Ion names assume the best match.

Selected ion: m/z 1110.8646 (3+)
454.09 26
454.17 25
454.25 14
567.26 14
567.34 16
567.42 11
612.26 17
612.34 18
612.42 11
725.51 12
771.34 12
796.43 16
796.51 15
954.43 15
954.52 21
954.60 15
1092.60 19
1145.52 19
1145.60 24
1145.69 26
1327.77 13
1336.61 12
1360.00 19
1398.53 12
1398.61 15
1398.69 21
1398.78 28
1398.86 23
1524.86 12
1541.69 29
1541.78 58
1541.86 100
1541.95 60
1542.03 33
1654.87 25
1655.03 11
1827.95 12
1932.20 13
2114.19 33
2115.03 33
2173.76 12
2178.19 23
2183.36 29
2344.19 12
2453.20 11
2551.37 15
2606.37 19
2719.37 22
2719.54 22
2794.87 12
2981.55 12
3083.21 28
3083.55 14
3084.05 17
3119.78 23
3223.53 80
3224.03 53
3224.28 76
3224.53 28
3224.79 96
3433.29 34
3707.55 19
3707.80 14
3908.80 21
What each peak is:
612.34: y5
725.51: y6 +I
796.43: y7 +A
954.52: y9 +SA
1398.78: y15
2344.19: y24
1336.61: y27++ +AEQ
2606.37: b27
2719.54: b28 +I
1327.77: y27-H2O++
Potential peptides:
1. SVC[Carbamidomethyl]QAIAEQTQNGAFTLIGGGDSASAAINM[Oxidation]GFK	90%
Modifications: carbamidomethylation on C3 and oxidation on M30; Calculated mass: 3329.5656 Da; Error: +1.9 ppm; Matched intensity: 11%; Cleavages seen: 7 of 32; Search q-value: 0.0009; Source protein: Phosphoglycerate kinase (pgk, P62415); Order not fixed by the main ion series: S1-I6, A7-Q9, T10-I18, G19-A24, S25-A26, N29-K33

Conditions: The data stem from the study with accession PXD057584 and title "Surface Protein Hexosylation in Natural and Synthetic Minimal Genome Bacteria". Organisms in this study: Mycoplasmoides genitalium G37 and Mycoplasma mycoides subsp. capri str. GM12. The digestion used trypsin. Spectra from LTQ Orbitrap Velos Pro. MS2 resolution: low (0.5 m/z tolerance).